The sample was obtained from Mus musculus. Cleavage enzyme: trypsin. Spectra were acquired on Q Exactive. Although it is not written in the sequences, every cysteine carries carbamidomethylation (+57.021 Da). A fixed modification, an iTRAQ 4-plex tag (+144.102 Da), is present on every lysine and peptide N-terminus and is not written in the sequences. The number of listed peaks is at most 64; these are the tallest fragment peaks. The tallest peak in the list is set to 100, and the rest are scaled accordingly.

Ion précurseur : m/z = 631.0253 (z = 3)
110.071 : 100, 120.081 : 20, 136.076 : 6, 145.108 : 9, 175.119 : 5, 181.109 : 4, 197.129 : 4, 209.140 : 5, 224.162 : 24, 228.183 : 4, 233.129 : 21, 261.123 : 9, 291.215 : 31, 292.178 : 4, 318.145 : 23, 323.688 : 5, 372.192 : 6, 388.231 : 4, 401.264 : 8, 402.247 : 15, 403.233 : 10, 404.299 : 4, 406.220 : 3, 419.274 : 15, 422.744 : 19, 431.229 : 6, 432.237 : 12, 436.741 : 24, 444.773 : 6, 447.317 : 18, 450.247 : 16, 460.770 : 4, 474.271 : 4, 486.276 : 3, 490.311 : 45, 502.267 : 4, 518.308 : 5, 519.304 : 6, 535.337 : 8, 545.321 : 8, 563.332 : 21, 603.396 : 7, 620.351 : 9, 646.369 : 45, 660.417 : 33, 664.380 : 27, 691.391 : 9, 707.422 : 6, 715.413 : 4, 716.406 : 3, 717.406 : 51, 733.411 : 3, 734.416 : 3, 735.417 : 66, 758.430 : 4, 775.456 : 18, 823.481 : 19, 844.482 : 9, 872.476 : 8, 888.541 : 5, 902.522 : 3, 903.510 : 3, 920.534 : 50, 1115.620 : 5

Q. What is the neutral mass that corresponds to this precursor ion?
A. Mass (neutral) 1890.054 Da, computed as (m/z − 1.00728) × 3.

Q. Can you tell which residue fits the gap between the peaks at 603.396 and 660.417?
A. The gap equals 57.021 and corresponds to glycine (G), which has a residue mass of 57.021.

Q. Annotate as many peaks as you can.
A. {"y1 +K": 291.215, "y2 +Q": 419.274, "y3 +A": 490.311, "y4 +I": 603.396, "y5 +G": 660.417, "y6 +Y": 823.481, "y7 +P": 920.534, "y7++": 460.770, "b1 +F": 292.178, "b3 +GT": 450.247, "b4 +I": 563.332, "b5 +T": 664.380, "b6 +A": 735.417, "b7 +H": 872.476, "b7++": 436.741, "b8++ +V": 486.276, "y2-H2O": 401.264, "y2-NH3": 402.247, "y7-NH3": 903.510, "b3-H2O": 432.237, "b4-H2O": 545.321, "b5-H2O": 646.369, "b6-H2O": 717.406, "a4": 535.337, "a6": 707.422, "a7": 844.482, "internal-VP": 197.129, "internal-PY-CO": 233.129, "internal-PY": 261.123, "internal-PYG": 318.145, "internal-PYGI": 431.229, "internal-PYGIA": 502.267, "immonium H": 110.071, "immonium F": 120.081, "immonium Y": 136.076, "intact tag": 145.108}

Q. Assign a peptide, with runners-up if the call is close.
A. FGTITAHVPYGIAQK
Conf.: secure, 99%

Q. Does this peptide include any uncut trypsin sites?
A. None present.

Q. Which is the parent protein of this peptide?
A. Cytosolic 5'-nucleotidase 1B (Nt5c1b, Q91YE9), residues 557 to 571.